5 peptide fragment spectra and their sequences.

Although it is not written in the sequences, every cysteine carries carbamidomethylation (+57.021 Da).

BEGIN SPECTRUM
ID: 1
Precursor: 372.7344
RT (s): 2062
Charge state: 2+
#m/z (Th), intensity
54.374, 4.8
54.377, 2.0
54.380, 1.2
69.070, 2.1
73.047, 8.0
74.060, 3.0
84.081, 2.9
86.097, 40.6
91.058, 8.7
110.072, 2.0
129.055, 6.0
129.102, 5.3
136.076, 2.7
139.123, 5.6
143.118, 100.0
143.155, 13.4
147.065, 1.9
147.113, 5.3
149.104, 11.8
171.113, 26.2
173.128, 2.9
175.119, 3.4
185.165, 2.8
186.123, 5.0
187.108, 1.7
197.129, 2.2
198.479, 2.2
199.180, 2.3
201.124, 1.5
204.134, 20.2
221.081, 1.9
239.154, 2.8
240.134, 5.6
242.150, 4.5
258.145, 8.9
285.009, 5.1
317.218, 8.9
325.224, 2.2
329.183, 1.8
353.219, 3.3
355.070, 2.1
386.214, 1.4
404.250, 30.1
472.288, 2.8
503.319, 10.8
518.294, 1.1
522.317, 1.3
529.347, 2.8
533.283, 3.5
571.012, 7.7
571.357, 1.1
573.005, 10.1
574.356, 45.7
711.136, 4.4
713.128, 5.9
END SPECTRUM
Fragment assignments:
ion	m/z
K-NH3 immonium	84.081
L/I immonium	86.097
y1-H2O	129.102
a2	143.118
y1	147.113
b2	171.113
int(SL-CO)	173.128
y2-H2O	186.123
y2-NH3	187.108
int(SL)	201.124
y2	204.134
int(AVS-H2O)	240.134
b3	242.150
int(AVS)	258.145
y3	317.218
y4	404.250
y5	503.319
y6	574.356
First choice: GIAVSLGK
Assignment confidence: confident
Next best: none found
Modifications: none | Calculated mass: 743.4541 Da | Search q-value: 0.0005 | Organism: Schistosoma mansoni

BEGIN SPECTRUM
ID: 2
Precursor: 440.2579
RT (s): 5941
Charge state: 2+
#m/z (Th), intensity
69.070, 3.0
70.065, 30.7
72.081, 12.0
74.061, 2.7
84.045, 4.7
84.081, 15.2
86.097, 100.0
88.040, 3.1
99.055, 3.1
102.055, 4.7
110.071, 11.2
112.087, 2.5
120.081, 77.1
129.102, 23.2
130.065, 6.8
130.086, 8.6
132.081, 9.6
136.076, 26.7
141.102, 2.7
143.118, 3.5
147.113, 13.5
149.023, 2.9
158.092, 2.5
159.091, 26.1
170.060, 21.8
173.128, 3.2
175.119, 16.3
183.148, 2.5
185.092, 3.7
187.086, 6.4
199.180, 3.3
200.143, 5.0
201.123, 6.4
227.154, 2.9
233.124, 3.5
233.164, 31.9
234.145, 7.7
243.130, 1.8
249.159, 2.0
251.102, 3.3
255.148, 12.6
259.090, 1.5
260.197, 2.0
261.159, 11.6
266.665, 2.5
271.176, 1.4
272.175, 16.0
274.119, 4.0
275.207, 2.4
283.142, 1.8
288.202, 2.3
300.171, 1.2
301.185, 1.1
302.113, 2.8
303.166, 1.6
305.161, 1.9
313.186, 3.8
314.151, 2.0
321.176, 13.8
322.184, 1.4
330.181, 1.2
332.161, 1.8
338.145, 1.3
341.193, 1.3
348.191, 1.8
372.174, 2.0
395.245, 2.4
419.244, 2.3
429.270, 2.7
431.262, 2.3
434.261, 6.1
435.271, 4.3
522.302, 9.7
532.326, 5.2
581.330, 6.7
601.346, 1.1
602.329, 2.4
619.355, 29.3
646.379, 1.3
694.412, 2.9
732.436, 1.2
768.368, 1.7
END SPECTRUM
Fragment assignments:
ion	m/z
P immonium	70.065
L/I immonium	86.097
R-NH3 immonium	112.087
F immonium	120.081
y1-NH3	158.092
int(LS-CO)	173.128
y1	175.119
int(SP)	185.092
int(LS)	201.123
a2	233.164
b2	261.159
y4++	266.665
y2-NH3	305.161
y2	322.184
b3-H2O	330.181
b3	348.191
y3	435.271
y4	532.326
y5-H2O	601.346
y5-NH3	602.329
y5	619.355
y6	732.436
First choice: FLSPIFR
Assignment confidence: probable
Next best: none found
Modifications: none | Calculated mass: 878.5014 Da

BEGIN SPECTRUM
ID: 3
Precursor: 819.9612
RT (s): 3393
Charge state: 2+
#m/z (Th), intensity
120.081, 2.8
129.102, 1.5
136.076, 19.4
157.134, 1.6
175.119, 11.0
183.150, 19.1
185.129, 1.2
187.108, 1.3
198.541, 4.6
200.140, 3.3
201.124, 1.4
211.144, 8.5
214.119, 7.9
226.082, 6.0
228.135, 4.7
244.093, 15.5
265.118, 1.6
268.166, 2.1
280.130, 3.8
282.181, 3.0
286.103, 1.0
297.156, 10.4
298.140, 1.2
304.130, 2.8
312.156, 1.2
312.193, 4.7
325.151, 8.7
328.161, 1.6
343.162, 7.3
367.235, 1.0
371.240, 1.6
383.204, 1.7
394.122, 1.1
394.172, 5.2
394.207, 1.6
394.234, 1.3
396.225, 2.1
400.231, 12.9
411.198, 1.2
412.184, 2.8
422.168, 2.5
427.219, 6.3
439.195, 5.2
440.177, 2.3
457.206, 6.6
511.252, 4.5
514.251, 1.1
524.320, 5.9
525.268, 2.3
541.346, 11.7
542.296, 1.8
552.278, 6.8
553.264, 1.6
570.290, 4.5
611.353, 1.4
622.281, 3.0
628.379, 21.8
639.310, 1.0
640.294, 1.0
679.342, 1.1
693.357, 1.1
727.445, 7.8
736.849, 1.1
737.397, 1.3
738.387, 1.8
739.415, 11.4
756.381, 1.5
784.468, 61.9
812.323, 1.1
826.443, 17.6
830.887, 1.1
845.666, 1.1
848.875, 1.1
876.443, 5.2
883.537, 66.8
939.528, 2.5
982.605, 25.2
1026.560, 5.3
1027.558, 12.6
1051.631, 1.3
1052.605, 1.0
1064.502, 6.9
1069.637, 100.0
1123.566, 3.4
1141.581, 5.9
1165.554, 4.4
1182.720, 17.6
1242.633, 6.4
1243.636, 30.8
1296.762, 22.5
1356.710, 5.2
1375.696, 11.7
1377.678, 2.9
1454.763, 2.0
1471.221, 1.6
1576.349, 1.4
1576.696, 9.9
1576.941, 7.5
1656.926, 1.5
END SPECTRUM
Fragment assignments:
ion	m/z
y1	175.119
int(SV)	187.108
int(NI-CO)	200.140
int(NV)	214.119
b2-H2O	226.082
int(NI)	228.135
b2	244.093
int(PGL)	268.166
b3-H2O	325.151
int(NVN)	328.161
b3	343.162
int(PGLV)	367.235
b4-H2O	439.195
b4-NH3	440.177
b4	457.206
y5-NH3	524.320
y5	541.346
a5	542.296
b5-H2O	552.278
b5-NH3	553.264
b5	570.290
y6-NH3	611.353
y6	628.379
b6-H2O	639.310
b6-NH3	640.294
y7	727.445
y8	784.468
y9	883.537
y10	982.605
y11-H2O	1051.631
y11-NH3	1052.605
y11	1069.637
y12	1182.720
y13	1296.762
First choice: ENVNISVVGVSPGLVR
Assignment confidence: confident
Next best: none found
Modifications: none | Calculated mass: 1637.9101 Da | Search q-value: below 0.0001 | Organism: Schistosoma mansoni
Probable second peptide in the scan: ISTALHNLSGEYEGTYYPLTGMSEEDRIK (4+, m/z 819.40): b2 201.124, b7 737.397, y7 876.443, y9 1064.502, y10 1165.554, y12 1375.696

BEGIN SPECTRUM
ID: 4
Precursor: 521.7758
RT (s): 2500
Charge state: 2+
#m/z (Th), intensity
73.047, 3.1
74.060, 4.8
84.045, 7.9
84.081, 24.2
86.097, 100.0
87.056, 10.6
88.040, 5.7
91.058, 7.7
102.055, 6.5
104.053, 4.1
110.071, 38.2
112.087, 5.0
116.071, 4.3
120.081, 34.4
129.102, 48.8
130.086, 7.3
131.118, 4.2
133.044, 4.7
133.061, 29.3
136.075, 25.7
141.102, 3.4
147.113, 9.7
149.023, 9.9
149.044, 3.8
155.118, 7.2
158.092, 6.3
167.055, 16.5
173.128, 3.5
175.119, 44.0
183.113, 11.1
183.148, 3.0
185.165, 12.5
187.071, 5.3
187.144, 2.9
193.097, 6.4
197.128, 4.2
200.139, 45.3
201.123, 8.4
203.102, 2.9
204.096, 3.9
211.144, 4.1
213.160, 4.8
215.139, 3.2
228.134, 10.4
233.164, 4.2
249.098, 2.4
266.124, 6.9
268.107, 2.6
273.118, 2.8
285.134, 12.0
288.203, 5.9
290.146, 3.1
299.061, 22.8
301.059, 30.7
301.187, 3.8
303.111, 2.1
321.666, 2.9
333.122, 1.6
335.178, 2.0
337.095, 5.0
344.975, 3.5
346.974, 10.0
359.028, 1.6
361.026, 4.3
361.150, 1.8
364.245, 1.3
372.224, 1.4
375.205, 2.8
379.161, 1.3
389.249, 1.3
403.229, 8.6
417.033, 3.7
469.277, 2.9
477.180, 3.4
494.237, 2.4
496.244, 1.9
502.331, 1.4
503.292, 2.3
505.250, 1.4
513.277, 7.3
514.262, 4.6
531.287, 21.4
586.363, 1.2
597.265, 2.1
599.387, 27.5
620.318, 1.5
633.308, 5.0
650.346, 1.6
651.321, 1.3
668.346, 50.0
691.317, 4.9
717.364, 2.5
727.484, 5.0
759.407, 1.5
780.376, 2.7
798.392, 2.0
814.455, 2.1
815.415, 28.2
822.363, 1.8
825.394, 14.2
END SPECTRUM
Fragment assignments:
ion	m/z
Q-NH3 immonium	84.045
L/I immonium	86.097
a1	87.056
D immonium	88.040
H immonium	110.071
R-NH3 immonium	112.087
F immonium	120.081
y1-NH3	158.092
y1	175.119
a2	200.139
b2	228.134
int(HQ)	266.124
y2-NH3	273.118
int(FH)	285.134
y2	290.146
b3	375.205
y3	403.229
int(HQID)	494.237
y4-H2O	513.277
y4-NH3	514.262
y4	531.287
y5-NH3	651.321
y5	668.346
y6-NH3	798.392
y6	815.415
First choice: NLFHQIDR
Assignment confidence: confident
Next best: none found
Modifications: none | Calculated mass: 1041.5356 Da | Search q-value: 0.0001 | Organism: Schistosoma mansoni
Probable second peptide in the scan: DSIKPLITR (2+, m/z 521.82): y3 389.249, y4 502.331, y5 599.387, y6 727.484

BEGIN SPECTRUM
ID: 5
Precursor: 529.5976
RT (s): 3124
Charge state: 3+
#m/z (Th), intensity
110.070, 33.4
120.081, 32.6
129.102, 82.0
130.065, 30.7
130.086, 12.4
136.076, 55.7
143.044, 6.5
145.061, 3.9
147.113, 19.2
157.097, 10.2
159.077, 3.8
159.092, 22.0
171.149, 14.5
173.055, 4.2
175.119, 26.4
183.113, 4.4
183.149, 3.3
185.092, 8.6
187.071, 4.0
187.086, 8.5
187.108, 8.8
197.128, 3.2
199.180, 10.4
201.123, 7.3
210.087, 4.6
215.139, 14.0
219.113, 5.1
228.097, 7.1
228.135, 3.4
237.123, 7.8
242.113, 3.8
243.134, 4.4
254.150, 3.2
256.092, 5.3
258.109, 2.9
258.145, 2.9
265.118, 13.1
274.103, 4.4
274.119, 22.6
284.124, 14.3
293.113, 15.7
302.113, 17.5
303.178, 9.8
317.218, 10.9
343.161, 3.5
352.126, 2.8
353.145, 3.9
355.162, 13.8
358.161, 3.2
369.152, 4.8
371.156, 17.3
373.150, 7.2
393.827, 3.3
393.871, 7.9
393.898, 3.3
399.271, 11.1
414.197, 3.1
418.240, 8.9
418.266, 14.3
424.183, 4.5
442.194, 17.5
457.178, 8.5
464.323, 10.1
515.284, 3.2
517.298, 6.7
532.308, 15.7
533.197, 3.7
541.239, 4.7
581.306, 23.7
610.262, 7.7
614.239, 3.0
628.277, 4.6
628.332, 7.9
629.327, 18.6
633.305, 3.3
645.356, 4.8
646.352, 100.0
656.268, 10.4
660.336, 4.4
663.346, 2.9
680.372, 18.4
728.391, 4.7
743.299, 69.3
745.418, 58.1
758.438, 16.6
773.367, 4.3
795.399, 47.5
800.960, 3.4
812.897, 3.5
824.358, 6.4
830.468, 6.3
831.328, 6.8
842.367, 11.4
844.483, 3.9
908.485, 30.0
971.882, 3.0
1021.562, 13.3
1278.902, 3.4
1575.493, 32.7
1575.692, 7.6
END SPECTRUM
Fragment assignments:
ion	m/z
y1-H2O	129.102
y1-NH3	130.086
y1	147.113
a2	157.097
W immonium	159.092
b2	185.092
y4-NH3++	201.123
b3	242.113
int(GEA)	258.109
y5-NH3++	258.145
int(PGE)	284.124
y3	317.218
a4	343.161
b4-H2O	353.145
int(PGEA)	355.162
b4	371.156
int(AWD)	373.150
a5	414.197
y4	418.266
b5-H2O	424.183
b5	442.194
y5-NH3	515.284
y5	532.308
int(PGEAW)	541.239
b6-H2O	610.262
b6	628.277
y6-NH3	629.327
y6	646.352
int(PGEAWD)	656.268
y7-NH3	728.391
b7	743.299
y7	745.418
b8-H2O	824.358
b8	842.367
y8	844.483
First choice: SPGEAWDVVNNTGLK
Assignment confidence: confident
Next best: none found
Modifications: none | Calculated mass: 1585.7736 Da | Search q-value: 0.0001 | Organism: Schistosoma mansoni

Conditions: Source organism: Schistosoma mansoni. Proteins were digested with trypsin.